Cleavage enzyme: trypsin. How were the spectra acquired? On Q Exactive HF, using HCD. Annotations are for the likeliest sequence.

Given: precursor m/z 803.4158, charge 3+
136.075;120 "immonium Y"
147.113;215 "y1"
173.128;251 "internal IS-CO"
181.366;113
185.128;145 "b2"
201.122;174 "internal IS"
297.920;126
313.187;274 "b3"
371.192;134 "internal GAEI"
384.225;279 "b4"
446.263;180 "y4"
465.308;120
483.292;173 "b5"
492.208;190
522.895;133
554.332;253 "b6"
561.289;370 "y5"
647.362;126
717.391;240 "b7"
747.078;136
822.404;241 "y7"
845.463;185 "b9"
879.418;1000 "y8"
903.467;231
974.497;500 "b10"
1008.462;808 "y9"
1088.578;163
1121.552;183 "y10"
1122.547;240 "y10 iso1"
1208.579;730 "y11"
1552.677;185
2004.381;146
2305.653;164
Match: LAQAVAYGAEIISIEGNFDDALK (0.99)
Calculated mass: 2407.2271 Da
Error: -0.6 ppm
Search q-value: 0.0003
Neutral mass: 2407.226 Da
Residues whose order the peaks leave open: L1-A2, G8-A9, N17-F18, D20-L22